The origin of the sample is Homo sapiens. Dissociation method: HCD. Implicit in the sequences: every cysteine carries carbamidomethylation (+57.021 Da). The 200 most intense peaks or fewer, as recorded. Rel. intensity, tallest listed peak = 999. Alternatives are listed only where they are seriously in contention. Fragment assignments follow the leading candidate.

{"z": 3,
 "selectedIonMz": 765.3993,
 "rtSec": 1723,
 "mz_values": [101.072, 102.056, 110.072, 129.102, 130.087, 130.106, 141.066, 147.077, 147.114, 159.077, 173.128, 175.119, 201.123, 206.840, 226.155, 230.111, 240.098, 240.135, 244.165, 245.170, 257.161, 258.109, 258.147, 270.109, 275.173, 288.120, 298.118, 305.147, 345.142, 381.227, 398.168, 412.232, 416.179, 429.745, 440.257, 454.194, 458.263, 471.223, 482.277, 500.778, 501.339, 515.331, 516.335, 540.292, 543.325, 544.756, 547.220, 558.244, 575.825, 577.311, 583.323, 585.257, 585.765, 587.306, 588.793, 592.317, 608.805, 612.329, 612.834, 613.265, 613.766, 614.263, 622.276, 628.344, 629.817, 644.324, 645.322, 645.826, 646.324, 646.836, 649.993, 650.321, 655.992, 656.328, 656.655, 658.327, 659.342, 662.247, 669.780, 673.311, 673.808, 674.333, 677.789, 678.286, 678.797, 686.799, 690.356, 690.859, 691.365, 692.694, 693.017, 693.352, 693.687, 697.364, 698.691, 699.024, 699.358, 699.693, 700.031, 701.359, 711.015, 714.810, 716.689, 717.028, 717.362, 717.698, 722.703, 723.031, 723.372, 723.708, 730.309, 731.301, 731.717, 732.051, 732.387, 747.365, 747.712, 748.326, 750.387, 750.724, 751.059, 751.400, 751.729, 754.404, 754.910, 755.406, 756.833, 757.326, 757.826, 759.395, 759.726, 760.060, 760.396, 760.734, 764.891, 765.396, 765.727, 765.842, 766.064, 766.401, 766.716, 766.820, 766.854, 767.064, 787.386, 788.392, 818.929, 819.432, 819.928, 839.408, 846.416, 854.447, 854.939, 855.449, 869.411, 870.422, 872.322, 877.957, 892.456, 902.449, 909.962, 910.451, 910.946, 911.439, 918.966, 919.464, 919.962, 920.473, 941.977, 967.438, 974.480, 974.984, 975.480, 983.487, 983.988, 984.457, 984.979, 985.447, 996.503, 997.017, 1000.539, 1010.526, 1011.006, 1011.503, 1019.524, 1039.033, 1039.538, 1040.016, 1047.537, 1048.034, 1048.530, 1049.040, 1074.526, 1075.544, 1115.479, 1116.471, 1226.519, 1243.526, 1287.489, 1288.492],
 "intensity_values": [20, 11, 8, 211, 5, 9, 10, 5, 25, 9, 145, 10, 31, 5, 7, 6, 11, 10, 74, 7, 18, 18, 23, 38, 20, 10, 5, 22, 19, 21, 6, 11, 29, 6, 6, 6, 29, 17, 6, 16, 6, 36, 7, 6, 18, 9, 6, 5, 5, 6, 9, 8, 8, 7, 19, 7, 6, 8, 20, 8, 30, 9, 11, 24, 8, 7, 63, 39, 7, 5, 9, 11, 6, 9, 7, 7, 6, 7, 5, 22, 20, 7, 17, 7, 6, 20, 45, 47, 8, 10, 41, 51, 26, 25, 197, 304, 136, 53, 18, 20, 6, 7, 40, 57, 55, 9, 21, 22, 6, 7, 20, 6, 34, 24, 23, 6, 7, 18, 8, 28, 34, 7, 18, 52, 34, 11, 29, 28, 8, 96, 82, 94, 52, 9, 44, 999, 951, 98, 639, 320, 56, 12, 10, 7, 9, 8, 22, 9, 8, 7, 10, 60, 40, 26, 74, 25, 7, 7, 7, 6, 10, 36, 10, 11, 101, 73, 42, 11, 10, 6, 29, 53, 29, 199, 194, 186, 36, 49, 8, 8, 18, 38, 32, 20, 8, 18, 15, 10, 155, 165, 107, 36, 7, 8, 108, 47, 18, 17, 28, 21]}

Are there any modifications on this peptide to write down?
The answer is no.

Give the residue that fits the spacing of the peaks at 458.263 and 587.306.
The peaks are 129.043 apart, matching glutamate (E) with residue mass 129.043.

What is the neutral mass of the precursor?
Applying (m/z − 1.00728) × 3 yields 2293.176 Da.

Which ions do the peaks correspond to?
147.114 y1+
275.173 y2+
412.232 y3+
540.292 y4+
577.311 y9++
690.356 y11++
754.404 y12++
818.929 y13++
854.447 y14++
918.966 y15++
983.487 y16++
655.992 y16+++
1047.537 y17++
698.691 y17+++
731.717 y18+++
201.123 b2+
458.263 b4+
587.306 b5+
787.386 b7+
877.957 b15++
941.977 b16++
1010.526 b17++
1074.526 b18++
129.102 y1-H2O+
130.087 y1-NH3+
257.161 y2-H2O+
258.147 y2-NH3+
909.962 y15-H2O++
910.451 y15-NH3++
974.480 y16-H2O++
974.984 y16-NH3++
1039.033 y17-NH3++
440.257 b4-H2O+
173.128 a2+
759.395 precursor-H2O+++
765.396 precursor+++
101.072 imm. Q
102.056 imm. E
110.072 imm. H
130.106 y1-H2O+ iso1
656.328 y16+++ iso1
690.859 y11++ iso1
691.365 y11++ iso2
699.024 y17+++ iso1
699.358 y17+++ iso2
699.693 y17+++ iso3
732.051 y18+++ iso1
732.387 y18+++ iso2
754.910 y12++ iso1
755.406 y12++ iso2
759.726 precursor-H2O+++ iso1
760.060 precursor-H2O+++ iso2
760.396 precursor-H2O+++ iso3
765.727 precursor+++ iso1
766.064 precursor+++ iso2
766.401 precursor+++ iso3
788.392 b7+ iso1
819.432 y13++ iso1
819.928 y13++ iso2
910.946 y15-NH3++ iso1
919.464 y15++ iso1
919.962 y15++ iso2
975.480 y16-NH3++ iso1
983.988 y16++ iso1
1039.538 y17-NH3++ iso1
1048.034 y17++ iso1
1048.530 y17++ iso2
1049.040 y17++ iso3

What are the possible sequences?
TVKEEAEKPEREAKEQHQK (99%)